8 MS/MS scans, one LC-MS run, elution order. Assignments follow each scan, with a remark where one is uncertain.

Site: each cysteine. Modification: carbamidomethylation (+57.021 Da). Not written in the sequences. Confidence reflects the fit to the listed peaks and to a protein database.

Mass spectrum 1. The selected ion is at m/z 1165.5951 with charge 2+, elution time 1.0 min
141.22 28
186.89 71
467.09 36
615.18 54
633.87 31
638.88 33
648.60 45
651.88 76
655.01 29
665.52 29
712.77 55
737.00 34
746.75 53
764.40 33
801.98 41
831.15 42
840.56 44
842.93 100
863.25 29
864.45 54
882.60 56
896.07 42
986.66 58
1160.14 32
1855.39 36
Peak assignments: no assignments
What it could be: no peptide assigned

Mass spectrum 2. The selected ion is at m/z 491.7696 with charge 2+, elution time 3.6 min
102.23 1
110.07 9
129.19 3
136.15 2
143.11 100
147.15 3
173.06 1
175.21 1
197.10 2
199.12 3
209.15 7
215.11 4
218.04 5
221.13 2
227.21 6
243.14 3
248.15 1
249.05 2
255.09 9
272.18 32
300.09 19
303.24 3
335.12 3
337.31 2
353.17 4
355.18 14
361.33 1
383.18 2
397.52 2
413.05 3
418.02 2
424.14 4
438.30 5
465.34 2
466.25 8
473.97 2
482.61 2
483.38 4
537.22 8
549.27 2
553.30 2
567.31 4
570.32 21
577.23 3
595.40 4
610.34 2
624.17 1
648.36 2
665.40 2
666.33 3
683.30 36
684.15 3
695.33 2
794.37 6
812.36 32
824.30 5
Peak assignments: 570.32 -> y5; 683.30 -> y6 +L; 243.14 -> b2 +IE; 300.09 -> b3 +G; 413.05 -> b4 +L; 665.40 -> y6-H2O; 666.33 -> y6-NH3; 215.11 -> a2; 272.18 -> a3; 684.15 -> y6 13C
What it could be:
* IEGLPNPSR - less likely, 30%

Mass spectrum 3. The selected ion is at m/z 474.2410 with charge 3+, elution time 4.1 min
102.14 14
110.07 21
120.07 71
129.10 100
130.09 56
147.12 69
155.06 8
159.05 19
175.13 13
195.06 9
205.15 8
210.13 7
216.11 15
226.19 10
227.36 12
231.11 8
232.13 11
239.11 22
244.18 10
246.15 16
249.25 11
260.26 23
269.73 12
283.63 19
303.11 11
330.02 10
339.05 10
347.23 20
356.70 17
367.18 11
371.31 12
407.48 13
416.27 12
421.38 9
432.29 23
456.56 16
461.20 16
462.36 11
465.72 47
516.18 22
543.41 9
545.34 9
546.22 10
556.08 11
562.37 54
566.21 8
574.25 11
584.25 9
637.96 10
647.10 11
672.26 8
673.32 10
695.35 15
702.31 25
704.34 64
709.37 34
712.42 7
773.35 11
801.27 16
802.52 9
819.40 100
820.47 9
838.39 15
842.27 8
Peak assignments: 147.12 -> y1 +K; 260.26 -> y2 +L; 347.23 -> y3 +S; 461.20 -> y4 +N; 562.37 -> y5 +T; 709.37 -> y6 +F; 838.39 -> y7 +E; 647.10 -> y11++; 367.18 -> b3 +KTH; 712.42 -> b6 +SEE; 356.70 -> b6++; 129.10 -> y1-H2O; 545.34 -> y5-NH3; 421.38 -> b7-H2O++; 637.96 -> b11++ or y11-H2O++; 110.07 -> imm H; 120.07 -> imm F
What it could be:
* KTHSEEFTNSLK - almost certain, 99%
Formula: C61H97N17O22 | Precursor mass error: +1.2 ppm | Explained intensity: 38%

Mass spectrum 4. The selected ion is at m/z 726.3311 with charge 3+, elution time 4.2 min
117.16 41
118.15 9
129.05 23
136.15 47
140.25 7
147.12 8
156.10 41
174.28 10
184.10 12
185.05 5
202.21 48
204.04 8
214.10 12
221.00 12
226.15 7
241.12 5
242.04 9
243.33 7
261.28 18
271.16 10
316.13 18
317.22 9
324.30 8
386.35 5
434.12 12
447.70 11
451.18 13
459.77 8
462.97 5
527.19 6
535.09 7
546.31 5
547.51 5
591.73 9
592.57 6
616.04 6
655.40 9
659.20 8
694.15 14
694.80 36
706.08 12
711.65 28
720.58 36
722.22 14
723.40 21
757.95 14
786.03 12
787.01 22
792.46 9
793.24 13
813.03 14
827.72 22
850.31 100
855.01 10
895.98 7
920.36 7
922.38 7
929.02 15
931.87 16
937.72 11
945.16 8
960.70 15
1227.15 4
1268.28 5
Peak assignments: no assignments
What it could be: unknown

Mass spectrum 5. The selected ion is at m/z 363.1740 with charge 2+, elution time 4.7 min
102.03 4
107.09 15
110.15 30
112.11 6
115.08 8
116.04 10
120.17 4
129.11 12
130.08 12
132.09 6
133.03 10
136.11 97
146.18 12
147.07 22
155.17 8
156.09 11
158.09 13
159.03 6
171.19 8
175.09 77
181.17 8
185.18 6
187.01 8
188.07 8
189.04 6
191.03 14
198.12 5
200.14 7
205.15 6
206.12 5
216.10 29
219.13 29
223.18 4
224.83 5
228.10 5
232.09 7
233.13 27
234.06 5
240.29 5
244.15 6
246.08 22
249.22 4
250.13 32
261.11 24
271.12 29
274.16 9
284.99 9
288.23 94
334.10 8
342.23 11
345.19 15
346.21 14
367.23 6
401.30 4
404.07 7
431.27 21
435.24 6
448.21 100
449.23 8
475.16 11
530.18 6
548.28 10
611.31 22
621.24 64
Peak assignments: no assignments
What it could be: no confident match

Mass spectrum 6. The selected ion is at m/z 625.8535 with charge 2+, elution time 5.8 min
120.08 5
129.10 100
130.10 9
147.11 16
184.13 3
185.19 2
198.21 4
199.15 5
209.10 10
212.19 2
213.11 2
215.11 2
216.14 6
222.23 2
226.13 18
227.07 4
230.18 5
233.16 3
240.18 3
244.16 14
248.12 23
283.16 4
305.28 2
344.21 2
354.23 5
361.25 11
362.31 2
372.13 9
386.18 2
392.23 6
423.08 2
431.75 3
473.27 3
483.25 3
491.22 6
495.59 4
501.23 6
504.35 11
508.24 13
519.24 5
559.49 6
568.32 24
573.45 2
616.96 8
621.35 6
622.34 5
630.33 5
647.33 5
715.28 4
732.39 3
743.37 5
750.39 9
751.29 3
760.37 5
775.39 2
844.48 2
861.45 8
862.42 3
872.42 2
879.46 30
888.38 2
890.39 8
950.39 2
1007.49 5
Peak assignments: no assignments
What it could be: unidentified

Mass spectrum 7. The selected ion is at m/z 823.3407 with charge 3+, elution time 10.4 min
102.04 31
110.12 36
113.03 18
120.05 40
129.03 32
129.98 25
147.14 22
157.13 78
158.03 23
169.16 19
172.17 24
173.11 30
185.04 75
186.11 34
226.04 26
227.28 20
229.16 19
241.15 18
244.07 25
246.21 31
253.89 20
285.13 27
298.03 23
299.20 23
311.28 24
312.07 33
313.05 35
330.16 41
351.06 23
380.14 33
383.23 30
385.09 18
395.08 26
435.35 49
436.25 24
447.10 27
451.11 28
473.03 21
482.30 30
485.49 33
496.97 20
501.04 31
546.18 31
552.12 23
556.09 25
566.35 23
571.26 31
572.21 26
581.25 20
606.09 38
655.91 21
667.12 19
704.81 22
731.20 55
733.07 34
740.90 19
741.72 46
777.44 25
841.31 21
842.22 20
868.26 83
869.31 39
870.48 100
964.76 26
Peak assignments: no assignments
What it could be: no confident match

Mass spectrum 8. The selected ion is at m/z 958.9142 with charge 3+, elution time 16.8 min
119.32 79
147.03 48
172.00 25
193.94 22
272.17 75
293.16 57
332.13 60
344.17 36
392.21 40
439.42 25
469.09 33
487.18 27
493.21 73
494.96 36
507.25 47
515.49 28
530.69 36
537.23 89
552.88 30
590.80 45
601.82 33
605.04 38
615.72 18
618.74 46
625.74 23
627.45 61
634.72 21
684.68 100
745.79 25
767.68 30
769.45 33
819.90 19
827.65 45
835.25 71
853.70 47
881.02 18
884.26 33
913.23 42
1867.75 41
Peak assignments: no assignments
What it could be: unknown

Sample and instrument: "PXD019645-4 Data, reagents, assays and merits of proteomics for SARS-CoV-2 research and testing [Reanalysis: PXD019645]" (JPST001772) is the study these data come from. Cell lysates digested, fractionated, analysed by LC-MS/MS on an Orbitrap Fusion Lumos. Protease used: trypsin. The data come from Orbitrap Fusion Lumos. Expect fragment mass errors of up to 0.5 m/z.